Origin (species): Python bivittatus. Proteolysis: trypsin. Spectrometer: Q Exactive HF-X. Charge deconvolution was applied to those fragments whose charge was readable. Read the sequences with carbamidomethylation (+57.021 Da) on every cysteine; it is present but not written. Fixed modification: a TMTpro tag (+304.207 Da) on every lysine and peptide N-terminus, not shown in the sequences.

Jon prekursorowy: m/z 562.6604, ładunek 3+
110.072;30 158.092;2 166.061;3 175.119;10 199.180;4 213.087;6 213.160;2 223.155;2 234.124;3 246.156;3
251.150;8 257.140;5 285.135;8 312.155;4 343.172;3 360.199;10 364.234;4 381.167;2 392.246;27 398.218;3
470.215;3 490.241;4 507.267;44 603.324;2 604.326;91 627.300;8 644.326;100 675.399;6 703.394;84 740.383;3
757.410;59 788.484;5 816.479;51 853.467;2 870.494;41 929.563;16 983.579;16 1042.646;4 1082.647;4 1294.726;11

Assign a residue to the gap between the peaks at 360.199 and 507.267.
That is a gap of 147.068, so it matches phenylalanine (F) (residue mass 147.068).

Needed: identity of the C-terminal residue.
Arginine, written R.

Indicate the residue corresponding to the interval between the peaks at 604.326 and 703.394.
The interval measures 99.068 and matches valine (V), residue mass 99.068.

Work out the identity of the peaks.
imm(H) = 110.072 | y1-NH3 = 158.092 | y1 = 175.119 | int(PD) = 213.087 | int(VL) = 213.160 | int(LH-CO) = 223.155 | y2 = 246.156 | int(LH) = 251.150 | int(HF-CO) = 257.140 | int(HF) = 285.135 | int(PDV) = 312.155 | y3-NH3 = 343.172 | y3 = 360.199 | int(LLH) = 364.234 | b1 = 392.246 | int(LHF) = 398.218 | int(HFNA) = 470.215 | y4-NH3 = 490.241 | y4 = 507.267 | b3 = 604.326 | y5-NH3 = 627.300 | y5 = 644.326 | a4 = 675.399 | b4 = 703.394 | y6-NH3 = 740.383 | y6 = 757.410 | a5 = 788.484 | b5 = 816.479 | y7-NH3 = 853.467 | y7 = 870.494 | b6 = 929.563 | y8 = 983.579 | b7 = 1042.646 | y9 = 1082.647 | y11 = 1294.726

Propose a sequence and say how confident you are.
SPDVLLLHFNAR
Confidence: confident

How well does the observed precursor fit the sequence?
Calculated m/z: 562.6601; error: +0.5 ppm.

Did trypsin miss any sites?
No missed sites.

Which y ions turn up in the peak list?
y1, y2, y3, y4, y5, y6, y7, y8, y9 and y11.